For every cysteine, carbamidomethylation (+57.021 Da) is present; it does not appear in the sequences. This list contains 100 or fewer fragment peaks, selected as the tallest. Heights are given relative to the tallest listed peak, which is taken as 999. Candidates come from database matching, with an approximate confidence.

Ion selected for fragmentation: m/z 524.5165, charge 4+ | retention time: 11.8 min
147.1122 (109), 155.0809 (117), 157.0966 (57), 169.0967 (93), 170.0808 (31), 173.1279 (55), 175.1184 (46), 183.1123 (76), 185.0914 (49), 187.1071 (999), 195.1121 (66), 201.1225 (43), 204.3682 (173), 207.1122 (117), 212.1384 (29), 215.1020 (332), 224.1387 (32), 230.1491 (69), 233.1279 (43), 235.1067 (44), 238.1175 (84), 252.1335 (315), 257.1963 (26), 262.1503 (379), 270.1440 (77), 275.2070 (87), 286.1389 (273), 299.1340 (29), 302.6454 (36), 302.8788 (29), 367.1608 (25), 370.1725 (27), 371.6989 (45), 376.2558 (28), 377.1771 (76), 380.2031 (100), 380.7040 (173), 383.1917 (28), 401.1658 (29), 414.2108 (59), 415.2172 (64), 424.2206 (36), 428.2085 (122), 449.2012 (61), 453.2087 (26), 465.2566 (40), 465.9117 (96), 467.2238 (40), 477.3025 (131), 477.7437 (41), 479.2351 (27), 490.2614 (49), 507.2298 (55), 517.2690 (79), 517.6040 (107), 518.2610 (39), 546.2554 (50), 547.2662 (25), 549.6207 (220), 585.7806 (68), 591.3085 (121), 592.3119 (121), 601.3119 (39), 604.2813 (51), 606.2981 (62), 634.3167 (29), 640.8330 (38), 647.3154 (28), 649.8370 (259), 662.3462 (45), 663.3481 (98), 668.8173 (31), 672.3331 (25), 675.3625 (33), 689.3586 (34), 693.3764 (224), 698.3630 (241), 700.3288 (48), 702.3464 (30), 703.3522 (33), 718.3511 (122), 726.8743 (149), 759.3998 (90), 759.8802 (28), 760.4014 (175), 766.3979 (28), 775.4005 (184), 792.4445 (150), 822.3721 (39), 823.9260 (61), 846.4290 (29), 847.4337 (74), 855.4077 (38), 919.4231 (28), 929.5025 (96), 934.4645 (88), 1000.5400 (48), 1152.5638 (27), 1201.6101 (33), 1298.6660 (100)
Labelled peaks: 147.11: y1 | 155.08: int(PG) | 157.10: int(PS-CO) | 173.13: int(VT-CO) | 183.11: int(VT-H2O) | 185.09: int(PS) | 187.11: a2 | 195.11: int(PP) | 201.12: int(VT) | 207.11: int(AY-CO) | 215.10: b2 | 230.15: y4-H2O²⁺ | 235.11: int(AY) | 252.13: int(PPG) | 257.20: y2-H2O | 275.21: y2 | 286.14: b3 | 299.13: int(PSN) | 370.17: int(PSNA) | 376.26: y3 | 449.20: b4 | 453.21: int(HVTD) | 465.26: y8²⁺ | 465.91: y13³⁺ | 467.22: int(PPSNA) | 477.30: y4 | 507.23: int(PSNAH) | 517.27: y15³⁺ | 517.60: y15³⁺ isotope | 518.26: a5 | 546.26: b5 | 549.62: y16³⁺ | 592.31: y11-H2O²⁺ | 601.31: y11²⁺ | 604.28: int(PPSNAH) | 606.30: int(PSNAHV) | 640.83: y12-H2O²⁺ | 649.84: y12²⁺ | 672.33: a7 | 675.36: y6-H2O | 689.36: y13-H2O²⁺ | 693.38: y6 | 698.36: y13²⁺ | 700.33: b7 | 726.87: y14²⁺ | 766.40: y15-H2O²⁺ | 775.40: y15²⁺ | 792.44: y7 | 823.93: y16²⁺ | 929.50: y8 | 1000.54: y9 | 1201.61: y11 | 1298.67: y12
ID: DVAYPPGPPSNAHVTDTTKK (0.99)
PTMs: none | Explained intensity: 65% | Taxon: Mus musculus | Observed mass: 2094.037 Da | Order taken from the database: D1-V2, S10-N11, T15-D16

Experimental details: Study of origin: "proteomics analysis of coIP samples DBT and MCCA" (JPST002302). In terms of species, the sample is from Mus musculus. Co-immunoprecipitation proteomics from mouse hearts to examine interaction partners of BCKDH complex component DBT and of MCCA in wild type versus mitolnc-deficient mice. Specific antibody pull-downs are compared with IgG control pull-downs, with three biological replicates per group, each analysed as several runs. Digestion: trypsin. Spectra from Q Exactive, fragmentation method HCD.